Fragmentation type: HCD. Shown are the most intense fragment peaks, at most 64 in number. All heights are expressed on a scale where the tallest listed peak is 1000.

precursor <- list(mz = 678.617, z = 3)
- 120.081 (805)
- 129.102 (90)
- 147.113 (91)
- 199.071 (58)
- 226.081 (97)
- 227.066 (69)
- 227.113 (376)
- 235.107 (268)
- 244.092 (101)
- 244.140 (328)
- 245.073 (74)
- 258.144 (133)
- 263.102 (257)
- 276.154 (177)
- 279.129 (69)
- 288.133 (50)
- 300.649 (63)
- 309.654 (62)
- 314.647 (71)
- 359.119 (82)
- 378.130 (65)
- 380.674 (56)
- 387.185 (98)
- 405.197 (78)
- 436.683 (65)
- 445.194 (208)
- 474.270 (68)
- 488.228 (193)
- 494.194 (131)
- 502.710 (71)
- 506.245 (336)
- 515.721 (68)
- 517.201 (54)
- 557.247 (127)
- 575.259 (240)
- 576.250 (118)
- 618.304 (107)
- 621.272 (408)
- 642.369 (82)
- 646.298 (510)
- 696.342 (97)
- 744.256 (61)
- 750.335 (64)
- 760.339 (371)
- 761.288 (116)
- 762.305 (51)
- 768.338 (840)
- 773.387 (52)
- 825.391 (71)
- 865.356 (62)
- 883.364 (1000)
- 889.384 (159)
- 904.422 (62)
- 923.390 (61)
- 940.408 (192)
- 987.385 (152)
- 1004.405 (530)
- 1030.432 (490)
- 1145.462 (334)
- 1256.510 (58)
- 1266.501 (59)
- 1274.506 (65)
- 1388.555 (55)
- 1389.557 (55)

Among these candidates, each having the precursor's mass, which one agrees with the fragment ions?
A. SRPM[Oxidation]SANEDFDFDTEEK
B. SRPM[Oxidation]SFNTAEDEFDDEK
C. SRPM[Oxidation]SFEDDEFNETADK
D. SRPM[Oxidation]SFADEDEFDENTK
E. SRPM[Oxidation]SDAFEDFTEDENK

Candidate A, SRPM[Oxidation]SANEDFDFDTEEK.

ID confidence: secure, 99%
Peaks accounted for:
y1: 147.113
y2: 276.154
y3: 405.197
y4: 506.245
y5: 621.272
y6: 768.338
y7: 883.364
y8: 1030.432
y8^2: 515.721
y9: 1145.462
y10: 1274.506
y11: 1388.555
b2: 244.140
b4: 488.228
b5: 575.259
b5^2: 288.133
b6: 646.298
b7: 760.339
b7^2: 380.674
b8: 889.384
b8^2: 445.194
b9: 1004.405
b9^2: 502.710
b11: 1266.501
y1-H2O: 129.102
y2-H2O: 258.144
y3-H2O: 387.185
y6-H2O: 750.335
y7-H2O: 865.356
b2-NH3: 227.113
b5-H2O: 557.247
b5-H2O^2: 279.129
b6-H2O^2: 314.647
b7-CH4SO: 696.342
b8-NH3^2: 436.683
b9-CH4SO: 940.408
b9-NH3: 987.385
b9-NH3^2: 494.194
a6: 618.304
NE-H2O internal: 226.081
DF-CO internal: 235.107
NE internal: 244.092
DF internal: 263.102
NED internal: 359.119
DFD internal: 378.130
imm F: 120.081
y11 iso1: 1389.557